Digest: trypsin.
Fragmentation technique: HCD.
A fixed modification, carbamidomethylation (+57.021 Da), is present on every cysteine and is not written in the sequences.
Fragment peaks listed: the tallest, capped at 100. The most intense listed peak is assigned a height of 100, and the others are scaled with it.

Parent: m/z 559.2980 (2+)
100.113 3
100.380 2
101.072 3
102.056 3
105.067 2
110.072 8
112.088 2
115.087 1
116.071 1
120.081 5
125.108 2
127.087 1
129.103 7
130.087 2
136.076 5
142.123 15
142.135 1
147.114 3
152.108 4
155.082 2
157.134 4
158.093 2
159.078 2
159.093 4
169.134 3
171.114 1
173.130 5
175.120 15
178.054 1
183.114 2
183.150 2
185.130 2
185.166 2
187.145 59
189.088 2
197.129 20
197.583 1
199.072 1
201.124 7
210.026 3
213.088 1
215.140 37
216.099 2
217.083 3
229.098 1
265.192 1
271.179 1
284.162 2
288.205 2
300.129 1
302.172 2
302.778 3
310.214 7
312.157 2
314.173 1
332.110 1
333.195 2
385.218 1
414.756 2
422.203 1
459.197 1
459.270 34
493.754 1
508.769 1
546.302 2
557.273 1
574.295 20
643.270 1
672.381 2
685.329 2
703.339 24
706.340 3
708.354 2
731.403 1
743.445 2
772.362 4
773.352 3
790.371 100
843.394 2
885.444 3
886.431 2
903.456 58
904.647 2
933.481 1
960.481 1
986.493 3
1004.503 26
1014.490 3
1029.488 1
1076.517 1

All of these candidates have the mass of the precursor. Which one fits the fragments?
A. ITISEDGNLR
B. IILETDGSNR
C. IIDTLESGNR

Answer: A
b and y ions matched to peaks: 9 for A, 2 for B and 2 for C.

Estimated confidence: 99%
Assigned peaks: 790.37 [y7] | 187.15 [a2] | 903.46 [y8] | 215.14 [b2] | 459.27 [y4] | 1004.50 [y9] | 703.34 [y6] | 197.13 [b2-H2O] | 574.30 [y5] | 175.12 [y1] | 310.21 [b3-H2O] | 201.12 [IS internal] | 173.13 [IS-CO internal] | 772.36 [y7-H2O] | 217.08 [SE internal] | 986.49 [y9-H2O] | 885.44 [y8-H2O] | 102.06 [imm E] | 773.35 [y7-NH3] | 302.17 [TIS internal] | 183.11 [IS-H2O internal] | 288.21 [y2] | 112.09 [imm R-NH3] | 284.16 [TIS-H2O internal] | 158.09 [y1-NH3] | 685.33 [y6-H2O] | 886.43 [y8-NH3] | 189.09 [SE-CO internal] | 557.27 [y5-NH3] | 385.22 [y3-NH3] | 332.11 [SED internal] | 199.07 [SE-H2O internal] | 271.18 [y2-NH3] | 493.75 [y9-H2O^2]